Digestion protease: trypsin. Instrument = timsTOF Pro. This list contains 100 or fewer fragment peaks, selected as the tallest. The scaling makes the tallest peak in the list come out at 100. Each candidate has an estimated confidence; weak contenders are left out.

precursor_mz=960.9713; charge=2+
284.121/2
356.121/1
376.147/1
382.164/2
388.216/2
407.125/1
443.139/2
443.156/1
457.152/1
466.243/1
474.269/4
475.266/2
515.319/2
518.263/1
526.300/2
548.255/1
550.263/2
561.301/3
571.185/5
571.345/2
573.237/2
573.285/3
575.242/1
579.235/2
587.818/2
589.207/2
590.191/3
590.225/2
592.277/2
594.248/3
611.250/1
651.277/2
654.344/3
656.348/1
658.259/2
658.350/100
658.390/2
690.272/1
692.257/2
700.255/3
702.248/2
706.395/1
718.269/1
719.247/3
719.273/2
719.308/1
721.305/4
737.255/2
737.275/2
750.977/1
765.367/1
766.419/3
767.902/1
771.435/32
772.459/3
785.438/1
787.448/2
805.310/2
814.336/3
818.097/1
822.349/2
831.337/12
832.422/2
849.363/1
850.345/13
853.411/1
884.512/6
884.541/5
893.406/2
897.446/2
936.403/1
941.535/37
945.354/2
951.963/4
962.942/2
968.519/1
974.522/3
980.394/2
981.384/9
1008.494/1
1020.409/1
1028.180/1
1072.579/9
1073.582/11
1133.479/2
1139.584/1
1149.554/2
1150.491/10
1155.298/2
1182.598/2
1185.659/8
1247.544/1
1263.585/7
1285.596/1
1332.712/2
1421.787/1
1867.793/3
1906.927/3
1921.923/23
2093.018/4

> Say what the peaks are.
- 474.27: y4
- 561.30: y5
- 589.21: b5
- 658.35: y6
- 718.27: b6-H2O
- 719.25: b6-NH3
- 771.44: y7
- 831.34: b7-H2O
- 849.36: b7
- 884.51: y8
- 941.54: y9
- 951.96: p-H2O++
- 980.39: b8
- 1020.41: b9-NH3
- 1072.58: y10
- 1073.58: y10 M+1
- 1133.48: b10-NH3
- 1150.49: b10
- 1185.66: y11
- 1263.59: b11
- 1332.71: y12

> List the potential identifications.
EEENSFLMGLLPSPTTR
Certainty: 99%